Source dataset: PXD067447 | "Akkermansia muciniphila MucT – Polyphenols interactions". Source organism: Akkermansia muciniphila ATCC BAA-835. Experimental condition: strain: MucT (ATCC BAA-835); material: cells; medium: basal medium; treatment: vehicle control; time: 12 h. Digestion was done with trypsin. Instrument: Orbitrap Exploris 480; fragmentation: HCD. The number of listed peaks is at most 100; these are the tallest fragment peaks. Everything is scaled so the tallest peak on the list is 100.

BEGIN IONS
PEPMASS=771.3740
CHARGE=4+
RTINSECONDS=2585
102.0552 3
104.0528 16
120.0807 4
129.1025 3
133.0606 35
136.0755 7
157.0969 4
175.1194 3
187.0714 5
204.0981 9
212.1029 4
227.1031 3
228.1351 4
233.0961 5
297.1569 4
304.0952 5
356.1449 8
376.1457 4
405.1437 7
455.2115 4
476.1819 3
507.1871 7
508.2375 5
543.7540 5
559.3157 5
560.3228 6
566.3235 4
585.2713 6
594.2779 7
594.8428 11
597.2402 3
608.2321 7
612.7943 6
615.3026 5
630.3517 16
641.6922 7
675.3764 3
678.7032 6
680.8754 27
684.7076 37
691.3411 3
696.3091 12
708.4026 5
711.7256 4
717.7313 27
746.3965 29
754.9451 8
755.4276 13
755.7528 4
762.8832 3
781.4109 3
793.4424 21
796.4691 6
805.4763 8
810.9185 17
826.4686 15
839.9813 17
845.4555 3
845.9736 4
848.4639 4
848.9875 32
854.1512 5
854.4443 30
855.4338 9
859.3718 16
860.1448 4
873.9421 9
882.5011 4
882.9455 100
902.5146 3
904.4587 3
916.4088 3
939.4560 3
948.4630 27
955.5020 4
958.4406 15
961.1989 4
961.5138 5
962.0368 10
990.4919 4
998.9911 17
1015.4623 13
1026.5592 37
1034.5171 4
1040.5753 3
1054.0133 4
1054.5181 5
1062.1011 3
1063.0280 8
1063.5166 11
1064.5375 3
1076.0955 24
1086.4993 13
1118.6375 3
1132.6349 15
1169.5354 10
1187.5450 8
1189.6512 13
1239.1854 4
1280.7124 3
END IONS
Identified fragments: immonium E at 102.06 | immonium M at 104.05 | immonium F at 120.08 | int(GV-CO) at 129.10 | immonium Y at 136.08 | int(GV) at 157.10 | y1 at 175.12 | int(NI) at 228.14 | int(TM) at 233.10 | int(MGSE) at 405.14 | b9++ at 508.24 | b10++ at 543.75 | y10++ at 559.32 | b11-H2O++ at 585.27 | b11++ at 594.28 | b5 at 597.24 | y12++ at 630.35 | y13++ at 680.88 | b6 at 696.31 | y14++ at 746.40 | y15++ at 810.92 | b7 at 859.37 | y17-H2O++ at 873.94 | y8-NH3 at 882.50 | y17++ at 882.95 | y18-H2O++ at 939.46 | y18++ at 948.46 | b8 at 958.44 | y19++ at 998.99 | b9 at 1015.46 | y20++ at 1034.52 | y21-H2O++ at 1054.01 | y21-H2O++ isotope at 1054.52 | y21++ at 1063.03 | b10 at 1086.50 | b11-H2O at 1169.54 | b11 at 1187.55
Top candidate: DWTHGVYVGATMGSEMTAAAFGNIGQVRR
Match confidence: very high
Not ruled out: n/a
Elemental formula: C133H204N40O41S2; Backbone bonds with an ion: 14 of 28; Order not fixed by the main ion series: D1-G5, G13-S14, A20-R28